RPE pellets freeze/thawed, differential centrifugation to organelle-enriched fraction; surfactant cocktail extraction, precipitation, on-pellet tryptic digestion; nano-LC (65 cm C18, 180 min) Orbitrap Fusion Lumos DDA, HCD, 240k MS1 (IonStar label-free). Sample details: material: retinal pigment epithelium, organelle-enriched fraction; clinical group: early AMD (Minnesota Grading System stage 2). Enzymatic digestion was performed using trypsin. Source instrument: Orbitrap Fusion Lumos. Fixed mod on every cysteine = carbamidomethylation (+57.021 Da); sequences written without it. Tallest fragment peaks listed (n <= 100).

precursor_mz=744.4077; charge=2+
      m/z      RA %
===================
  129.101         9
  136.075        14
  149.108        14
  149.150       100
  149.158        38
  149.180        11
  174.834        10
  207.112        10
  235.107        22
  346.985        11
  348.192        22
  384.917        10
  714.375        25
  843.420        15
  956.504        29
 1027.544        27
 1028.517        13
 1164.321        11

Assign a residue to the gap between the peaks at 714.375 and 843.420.
The step is 129.045; glutamate (E) has residue mass 129.043 and matches it.

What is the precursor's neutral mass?
The neutral mass is 1486.801 Da, from (m/z − 1.00728) × 2.

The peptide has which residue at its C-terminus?
Arginine [R].

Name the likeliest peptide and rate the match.
1. SFLLALEPELEAR: almost certain, 99%

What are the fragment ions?
956.504 → y8
1027.544 → y9
714.375 → y6
348.192 → b3
235.107 → b2
843.420 → y7
207.112 → a2